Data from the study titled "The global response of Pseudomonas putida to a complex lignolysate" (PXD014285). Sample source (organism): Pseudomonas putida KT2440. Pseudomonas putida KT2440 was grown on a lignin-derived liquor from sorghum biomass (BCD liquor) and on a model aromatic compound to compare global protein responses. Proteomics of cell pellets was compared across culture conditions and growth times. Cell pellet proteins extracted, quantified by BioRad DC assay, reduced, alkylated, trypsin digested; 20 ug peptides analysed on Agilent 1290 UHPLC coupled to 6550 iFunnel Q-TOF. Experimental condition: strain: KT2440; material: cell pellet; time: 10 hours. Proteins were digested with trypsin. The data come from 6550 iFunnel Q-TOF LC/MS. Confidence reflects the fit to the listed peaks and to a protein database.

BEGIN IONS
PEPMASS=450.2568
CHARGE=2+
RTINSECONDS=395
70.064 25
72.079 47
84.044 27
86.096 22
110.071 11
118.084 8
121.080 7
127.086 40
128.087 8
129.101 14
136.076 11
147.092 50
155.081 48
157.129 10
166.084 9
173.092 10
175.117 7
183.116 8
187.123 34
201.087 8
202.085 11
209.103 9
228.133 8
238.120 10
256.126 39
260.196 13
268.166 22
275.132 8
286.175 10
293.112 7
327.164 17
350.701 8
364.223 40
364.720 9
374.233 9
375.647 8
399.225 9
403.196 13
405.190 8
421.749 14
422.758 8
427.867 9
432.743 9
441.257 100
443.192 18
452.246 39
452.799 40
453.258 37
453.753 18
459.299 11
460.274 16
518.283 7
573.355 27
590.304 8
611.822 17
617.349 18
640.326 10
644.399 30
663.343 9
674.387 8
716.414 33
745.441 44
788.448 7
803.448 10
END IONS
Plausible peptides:
1. GPTAIEAIK [strong]
Modifications: none | Precursor error: -14.8 ppm | Matched intensity: 49% | Cleavages seen: 6 of 8 | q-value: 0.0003 | Source protein: Fumarate hydratase class I (PP_0897, Q88PF3) | Position in protein: 420-428 | Species: Pseudomonas putida | Observed mass: 898.499 Da
Explained peaks:
imm P	70.064
imm E-H2O	84.044
imm L/I	86.096
a2	127.086
y1-H2O	129.101
b2	155.081
TA internal	173.092
EA internal	201.087
a3	228.133
b3-H2O	238.120
b3	256.126
y2	260.196
TAI-H2O internal	268.166
TAI internal	286.175
b4	327.164
y7-H2O(2+)	364.223
y8(2+)	421.749
precursor-H2O(2+)	441.257
y4	460.274
y5	573.355
b7	640.326
y6	644.399
y7	745.441